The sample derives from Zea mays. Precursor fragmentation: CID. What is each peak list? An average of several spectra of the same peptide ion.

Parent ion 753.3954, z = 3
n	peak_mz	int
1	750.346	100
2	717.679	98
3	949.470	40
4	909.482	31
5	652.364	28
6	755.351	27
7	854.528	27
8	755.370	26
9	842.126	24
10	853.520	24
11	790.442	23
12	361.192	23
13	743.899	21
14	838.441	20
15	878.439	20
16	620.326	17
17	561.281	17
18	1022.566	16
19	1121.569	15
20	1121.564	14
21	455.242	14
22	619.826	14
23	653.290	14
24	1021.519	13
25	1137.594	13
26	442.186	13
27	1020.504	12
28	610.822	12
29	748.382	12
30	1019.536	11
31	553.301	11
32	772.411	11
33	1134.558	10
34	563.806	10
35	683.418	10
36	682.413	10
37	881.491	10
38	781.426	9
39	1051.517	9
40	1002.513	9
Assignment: RPLADVWALDTAAKPYEWR
ID confidence: firm, 99%
PTMs: none | Chemical formula: C105H156N28O28 | Intensity explained: 55% | Bonds covered: 13 of 18 | Order not fixed by the main ion series: P2-D5, Y16-E17, W18-R19
Explained peaks:
750.346  y5
949.470  y7
909.482  b8
652.364  b6
361.192  y2
838.441  b7
878.439  y6
620.326  b11(2+)+i
561.281  y9(2+)
1022.566  b9
1121.569  y9
455.242  b8(2+)
619.826  b11(2+)
653.290  y4
1021.519  y8+i
1137.594  b10
1020.504  y8
610.822  b11-H2O(2+)
553.301  b5
881.491  a8
1051.517  y18(2+)
1002.513  y8-H2O